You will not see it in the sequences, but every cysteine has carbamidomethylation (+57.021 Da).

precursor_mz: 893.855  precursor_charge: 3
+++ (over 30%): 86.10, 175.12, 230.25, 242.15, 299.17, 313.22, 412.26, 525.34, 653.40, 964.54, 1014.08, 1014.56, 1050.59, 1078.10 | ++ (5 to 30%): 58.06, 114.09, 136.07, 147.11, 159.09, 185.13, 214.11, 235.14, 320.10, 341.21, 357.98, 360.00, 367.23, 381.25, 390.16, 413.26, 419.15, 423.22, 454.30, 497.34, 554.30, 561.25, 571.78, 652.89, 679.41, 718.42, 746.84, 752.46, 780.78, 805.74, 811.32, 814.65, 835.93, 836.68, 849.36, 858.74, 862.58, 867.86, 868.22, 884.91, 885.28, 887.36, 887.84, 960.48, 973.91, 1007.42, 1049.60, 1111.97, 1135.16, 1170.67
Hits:
- LAGVALGAVPLVAATAVETEKPYVIAR [90%]
Chemical formula: C123H207N31O35; Calculated mass: 2678.5371 Da; Backbone bonds with an ion: 10 of 26; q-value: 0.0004; Precursor neutral mass: 2678.543 Da; Residues the ladder does not order: L1-A2, P10-K21, P22-A26
Identified fragments: 1078.10 (y21++); 964.54 (y18++); 313.22 (a4); 412.26 (b5); 86.10 (Imm-L/I); 242.15 (b3); 1014.08 (y19++); 299.17 (int AGVA); 653.40 (b8); 525.34 (b6); 175.12 (y1); 341.21 (b4); 185.13 (b2); 752.46 (b9); 497.34 (a6); 136.07 (Imm-Y); 1049.60 (y20++); 381.25 (int AVPL); 718.42 (y6); 887.84 (prec-H2O+++)

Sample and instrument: Species of origin: Haloferax mediterranei ATCC 33500. Recorded for this sample: strain: R-4 (ATCC 33500); material: membrane fraction (detergent micelles); genotype: wild type; treatment: anaerobic with 50 mM nitrate (denitrifying); time: 6 days anaerobic incubation; medium: 20% salt water with 0.5% yeast extract; extract: Triton X-100 solubilised membrane proteins; method: reversed-phase peptide LC, positive ESI QTOF, Auto MS/MS. Cleaved with trypsin. Fragment ions were generated by CID.